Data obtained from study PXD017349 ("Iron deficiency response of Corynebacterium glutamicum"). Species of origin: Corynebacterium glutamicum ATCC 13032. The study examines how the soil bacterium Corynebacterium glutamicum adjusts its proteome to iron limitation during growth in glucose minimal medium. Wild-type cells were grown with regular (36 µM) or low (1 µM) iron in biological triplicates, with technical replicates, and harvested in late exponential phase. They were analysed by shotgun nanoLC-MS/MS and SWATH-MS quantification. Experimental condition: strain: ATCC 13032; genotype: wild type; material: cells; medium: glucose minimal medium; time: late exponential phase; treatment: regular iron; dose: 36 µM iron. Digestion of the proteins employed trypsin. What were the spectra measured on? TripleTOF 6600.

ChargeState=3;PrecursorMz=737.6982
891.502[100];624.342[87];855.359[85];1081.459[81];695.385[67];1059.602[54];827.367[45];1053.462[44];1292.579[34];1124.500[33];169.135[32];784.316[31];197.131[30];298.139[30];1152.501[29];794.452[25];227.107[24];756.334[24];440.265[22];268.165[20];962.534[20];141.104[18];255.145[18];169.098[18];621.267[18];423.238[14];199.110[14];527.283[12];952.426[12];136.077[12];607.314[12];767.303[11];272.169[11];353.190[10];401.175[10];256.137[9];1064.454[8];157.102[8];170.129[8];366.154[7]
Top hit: ERDYGYAPEAPAPVAPSPAPR (0.99)
Molecular formula: C99H147N27O31
Mass error: -1.3 ppm
Share of listed intensity explained: 84%
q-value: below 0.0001
Neutral mass: 2210.073 Da
Stretches of unproven order: E1-D3, Y4-G5, P18-A19, P20-R21
Assigned peaks:
272.169: y2
440.265: y4
527.283: y5
624.342: y6
695.385: y7
794.452: y8
891.502: y9
962.534: y10
1059.602: y11
401.175: b3
621.267: b5
784.316: b6
855.359: b7
952.426: b8
1081.459: b9
1152.501: b10
255.145: y2-NH3
423.238: y4-NH3
607.314: y6-NH3
767.303: b6-NH3
756.334: a6
827.367: a7
1053.462: a9
1124.500: a10
141.104: internal AP-CO
169.098: internal AP
268.165: internal APV
298.139: internal APE
136.077: Y immonium